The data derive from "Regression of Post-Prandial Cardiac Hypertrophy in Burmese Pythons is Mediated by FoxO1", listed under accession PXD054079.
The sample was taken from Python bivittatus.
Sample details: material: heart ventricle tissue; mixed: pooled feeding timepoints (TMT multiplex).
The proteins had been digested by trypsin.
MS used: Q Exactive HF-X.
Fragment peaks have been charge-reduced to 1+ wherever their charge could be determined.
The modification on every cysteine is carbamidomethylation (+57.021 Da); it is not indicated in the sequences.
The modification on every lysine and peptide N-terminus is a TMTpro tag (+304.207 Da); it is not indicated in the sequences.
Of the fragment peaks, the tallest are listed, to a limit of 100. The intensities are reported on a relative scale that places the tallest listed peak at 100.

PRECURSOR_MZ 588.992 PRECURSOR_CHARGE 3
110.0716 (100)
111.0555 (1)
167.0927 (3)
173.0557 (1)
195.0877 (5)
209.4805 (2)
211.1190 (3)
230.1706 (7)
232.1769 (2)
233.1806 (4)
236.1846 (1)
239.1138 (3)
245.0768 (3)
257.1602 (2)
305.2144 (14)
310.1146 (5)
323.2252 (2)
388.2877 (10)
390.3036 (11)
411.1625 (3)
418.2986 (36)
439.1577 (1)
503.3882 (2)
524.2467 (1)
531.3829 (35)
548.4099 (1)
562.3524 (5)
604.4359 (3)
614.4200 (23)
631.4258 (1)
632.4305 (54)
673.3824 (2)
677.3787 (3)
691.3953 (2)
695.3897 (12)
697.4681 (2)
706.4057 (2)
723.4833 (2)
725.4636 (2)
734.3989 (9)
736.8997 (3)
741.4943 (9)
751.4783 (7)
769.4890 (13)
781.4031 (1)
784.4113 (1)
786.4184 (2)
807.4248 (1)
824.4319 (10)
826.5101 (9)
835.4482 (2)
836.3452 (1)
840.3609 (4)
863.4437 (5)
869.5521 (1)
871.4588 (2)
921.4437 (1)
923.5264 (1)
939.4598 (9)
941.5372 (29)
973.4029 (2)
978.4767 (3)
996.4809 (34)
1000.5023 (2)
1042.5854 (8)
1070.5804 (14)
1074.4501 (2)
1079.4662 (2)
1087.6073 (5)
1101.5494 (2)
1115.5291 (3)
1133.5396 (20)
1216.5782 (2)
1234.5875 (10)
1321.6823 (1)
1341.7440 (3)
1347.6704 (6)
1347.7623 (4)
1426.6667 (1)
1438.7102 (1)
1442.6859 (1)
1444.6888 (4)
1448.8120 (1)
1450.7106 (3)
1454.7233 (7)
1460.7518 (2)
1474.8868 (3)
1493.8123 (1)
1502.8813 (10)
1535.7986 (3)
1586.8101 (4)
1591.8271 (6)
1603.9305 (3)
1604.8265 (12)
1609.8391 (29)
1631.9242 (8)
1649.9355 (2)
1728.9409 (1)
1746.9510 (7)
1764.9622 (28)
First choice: IITHGDEKED
Estimated probability: 0.99
Species: Python bivittatus
Fragment assignments:
y(3)	695.3897
y(4)	824.4319
y(5)	939.4598
y(6)	996.4809
y(7)	1133.5396
y(8)	1234.5875
y(9)	1347.6704
b(1)	418.2986
b(2)	531.3829
b(3)	632.4305
b(4)	769.4890
b(5)	826.5101
b(6)	941.5372
b(7)	1070.5804
b(8)	1502.8813
b(9)	1631.9242
y(2)-H2O	245.0768
y(3)-H2O	677.3787
y(5)-H2O	921.4437
y(6)-H2O	978.4767
y(7)-H2O	1115.5291
y(8)-H2O	1216.5782
b(3)-H2O	614.4200
b(4)-H2O	751.4783
b(6)-H2O	923.5264
a(1)	390.3036
a(2)	503.3882
a(3)	604.4359
a(4)	741.4943
a(7)	1042.5854
a(8)	1474.8868
a(9)	1603.9305
precursor	1764.9622
HG-CO internal	167.0927
GD internal	173.0557
HG internal	195.0877
TH-CO internal	211.1190
TH internal	239.1138
HGD internal	310.1146
THGD internal	411.1625
HGDE internal	439.1577
EK internal	562.3524
EKE-H2O internal	673.3824
EKE internal	691.3953
GDEK internal	734.3989
immonium H	110.0716
tag ion	305.2144